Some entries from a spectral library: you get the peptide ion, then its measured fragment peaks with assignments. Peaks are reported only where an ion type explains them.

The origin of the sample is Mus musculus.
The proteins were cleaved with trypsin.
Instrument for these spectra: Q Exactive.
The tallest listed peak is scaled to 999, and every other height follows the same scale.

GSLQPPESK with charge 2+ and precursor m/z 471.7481
84.0449 / 53 imm E-H2O
86.0970 / 871 imm L/I
101.0713 / 182 imm Q
117.0660 / 40 a(2)
129.1022 / 27 y(1)-H2O
145.0606 / 52 b(2)
147.1132 / 25 y(1)
173.1289 / 33 internal SL-CO
195.1124 / 22 internal PP
201.1234 / 28 internal SL
209.0921 / 27 internal PE-H2O
227.1026 / 32 internal PE
234.1447 / 110 y(2)
240.1339 / 356 b(3)-H2O
242.1495 / 260 internal LQ
258.1443 / 95 b(3)
314.1327 / 23 internal PES
324.1550 / 60 internal PPE
334.1739 / 77 y(6)-H2O 2+
368.1919 / 38 b(4)-H2O
386.2025 / 35 b(4)
460.2386 / 139 y(4)
539.2820 / 78 y(5)-H2O
557.2918 / 999 y(5)
667.3372 / 46 y(6)-H2O
668.3263 / 135 y(6)-NH3
685.3528 / 33 y(6)
Conf.: 0.99

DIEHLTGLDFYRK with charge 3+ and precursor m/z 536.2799
120.0811 / 307 imm F
201.1234 / 999 a(2)
223.1556 / 90 internal HL-CO
229.1181 / 160 b(2)
249.0982 / 147 internal EH-H2O
251.1499 / 146 internal HL
267.1087 / 235 internal EH
307.1763 / 386 y(4) 2+
364.6899 / 171 y(5) 2+
380.1937 / 119 internal IEH
466.2768 / 311 y(3)
495.2201 / 217 b(4)
608.3024 / 159 b(5)
613.3449 / 394 y(4)
625.3365 / 167 y(10) 2+
680.8566 / 144 y(11)-H2O 2+
689.8597 / 145 y(11) 2+
709.3514 / 84 b(6)
728.3731 / 569 y(5)
748.3611 / 194 b(7)-H2O
766.3736 / 348 b(7)
898.4783 / 141 y(7)
994.4844 / 107 b(9)
999.5248 / 264 y(8)
1112.6125 / 137 y(9)
Conf.: 0.99

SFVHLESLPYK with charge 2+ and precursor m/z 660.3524
110.0716 / 775 imm H
120.0809 / 357 imm F
129.1022 / 428 y(1)-H2O
130.0859 / 311 y(1)-NH3
136.0758 / 122 imm Y
147.1127 / 677 y(1)
207.1123 / 710 a(2)
235.1073 / 865 b(2)
237.1341 / 176 internal VH
251.1494 / 184 internal HL
310.1753 / 261 y(2)
407.2284 / 999 y(3)
443.2393 / 193 a(4)
471.2347 / 404 b(4)
493.7680 / 819 y(8) 2+
543.3030 / 415 y(9) 2+
584.3179 / 260 b(5)
607.3425 / 163 y(5)
713.3550 / 166 b(6)
736.3863 / 392 y(6)
782.3760 / 141 b(7)-H2O
800.3874 / 232 b(7)
849.4700 / 559 y(7)
913.4755 / 195 b(8)
986.5297 / 518 y(8)
Conf.: 0.99